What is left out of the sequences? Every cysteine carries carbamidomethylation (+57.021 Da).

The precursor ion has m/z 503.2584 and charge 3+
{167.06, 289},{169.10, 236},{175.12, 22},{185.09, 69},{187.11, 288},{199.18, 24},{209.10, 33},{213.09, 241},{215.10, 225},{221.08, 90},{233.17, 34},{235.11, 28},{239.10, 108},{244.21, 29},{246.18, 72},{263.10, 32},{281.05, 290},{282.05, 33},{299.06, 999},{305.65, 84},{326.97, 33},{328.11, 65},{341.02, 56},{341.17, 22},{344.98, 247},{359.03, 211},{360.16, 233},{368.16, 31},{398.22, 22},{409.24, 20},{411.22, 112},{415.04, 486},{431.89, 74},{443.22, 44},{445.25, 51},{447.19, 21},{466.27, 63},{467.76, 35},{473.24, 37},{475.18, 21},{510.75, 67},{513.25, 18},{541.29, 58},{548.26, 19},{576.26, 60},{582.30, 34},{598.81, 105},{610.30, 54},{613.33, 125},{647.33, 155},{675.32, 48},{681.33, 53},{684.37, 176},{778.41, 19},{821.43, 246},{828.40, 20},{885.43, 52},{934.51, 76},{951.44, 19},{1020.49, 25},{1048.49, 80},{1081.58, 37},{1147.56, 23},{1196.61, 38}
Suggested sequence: VDPDFIHAFGYVK, probability 99%
Modified residues: none
Molecular formula: C73H102N16O19
Theoretical neutral mass: 1506.7507 Da
Share of listed intensity explained: 36%
Backbone bonds with an ion: 11 of 12
Protein: fumarate hydratase (EHI_150390, C4M220)
Position in protein: 39-51
Protein's organism: Entamoeba histolytica
Precursor neutral mass: 1506.753 Da
Assigned peaks:
- 187.11: a2
- 215.10: b2
- 246.18: y2
- 328.11: internal DPD
- 360.16: internal PDF
- 368.16: internal FGY
- 398.22: internal FIH
- 409.24: y3
- 411.22: y7++
- 431.89: y11+++
- 466.27: y4
- 467.76: y8++
- 473.24: internal PDFI
- 475.18: internal DPDF
- 513.25: internal DFIH
- 541.29: y9++
- 598.81: y10++
- 610.30: internal PDFIH
- 613.33: y5
- 647.33: y11++
- 681.33: b12++
- 684.37: y6
- 821.43: y7
- 934.51: y8
- 1081.58: y9
- 1196.61: y10

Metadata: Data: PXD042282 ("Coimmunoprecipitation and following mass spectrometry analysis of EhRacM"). Source species: Entamoeba histolytica HM-1:IMSS. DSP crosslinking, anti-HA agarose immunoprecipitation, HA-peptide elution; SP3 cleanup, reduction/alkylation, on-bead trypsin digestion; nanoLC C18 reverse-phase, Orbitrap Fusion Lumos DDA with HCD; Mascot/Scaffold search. Sample details: strain: HM-1:IMSS; material: trophozoites; genotype: HA-EhRacM overexpression; treatment: DSP crosslinking; medium: BIS medium; extract: anti-HA co-immunoprecipitation eluate. Proteolytic enzyme: trypsin. The mass spectrometer was Orbitrap Fusion Lumos.